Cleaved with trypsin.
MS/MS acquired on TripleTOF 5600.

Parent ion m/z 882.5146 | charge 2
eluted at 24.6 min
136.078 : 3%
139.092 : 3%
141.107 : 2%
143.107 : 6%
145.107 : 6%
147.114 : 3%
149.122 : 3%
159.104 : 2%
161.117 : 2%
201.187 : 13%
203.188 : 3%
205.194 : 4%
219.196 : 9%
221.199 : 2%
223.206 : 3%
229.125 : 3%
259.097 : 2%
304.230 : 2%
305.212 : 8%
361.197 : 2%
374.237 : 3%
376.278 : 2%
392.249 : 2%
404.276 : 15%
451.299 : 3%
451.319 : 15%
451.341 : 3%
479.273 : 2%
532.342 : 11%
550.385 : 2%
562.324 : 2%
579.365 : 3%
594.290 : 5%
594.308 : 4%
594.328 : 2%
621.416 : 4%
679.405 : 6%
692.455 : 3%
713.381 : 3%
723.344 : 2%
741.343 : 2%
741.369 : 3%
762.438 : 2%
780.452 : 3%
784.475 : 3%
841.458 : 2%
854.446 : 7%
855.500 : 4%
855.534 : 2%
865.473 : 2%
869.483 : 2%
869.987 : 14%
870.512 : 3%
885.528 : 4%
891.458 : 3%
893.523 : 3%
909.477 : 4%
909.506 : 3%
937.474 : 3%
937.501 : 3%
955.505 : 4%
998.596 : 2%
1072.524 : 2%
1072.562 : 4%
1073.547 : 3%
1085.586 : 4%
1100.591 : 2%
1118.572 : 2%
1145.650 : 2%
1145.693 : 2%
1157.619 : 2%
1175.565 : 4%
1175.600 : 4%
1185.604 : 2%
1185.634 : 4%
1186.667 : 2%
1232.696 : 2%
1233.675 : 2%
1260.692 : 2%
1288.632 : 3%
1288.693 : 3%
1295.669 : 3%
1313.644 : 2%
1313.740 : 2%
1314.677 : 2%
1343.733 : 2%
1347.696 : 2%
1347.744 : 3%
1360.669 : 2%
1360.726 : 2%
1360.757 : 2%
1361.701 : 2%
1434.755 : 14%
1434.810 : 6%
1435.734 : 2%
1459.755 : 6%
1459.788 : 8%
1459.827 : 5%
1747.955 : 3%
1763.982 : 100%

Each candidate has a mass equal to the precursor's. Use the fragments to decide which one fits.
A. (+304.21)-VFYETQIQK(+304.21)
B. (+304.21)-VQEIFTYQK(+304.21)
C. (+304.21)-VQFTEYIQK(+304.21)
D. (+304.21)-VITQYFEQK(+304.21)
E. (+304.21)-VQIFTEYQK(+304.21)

Which one? C, (+304.21)-VQFTEYIQK(+304.21).

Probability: 99%
Ion assignments: 136.078 (imm(Y)), 305.212 (whole tag), 404.276 (b1), 451.319 (y1), 532.342 (b2), 579.365 (y2), 679.405 (b3), 692.455 (y3), 762.438 (b4-H2O), 780.452 (b4), 855.534 (y4), 909.506 (b5), 1072.562 (b6), 1185.634 (b7), 1232.696 (y7), 1295.669 (b8-H2O), 1343.733 (y8-NH3), 1360.757 (y8)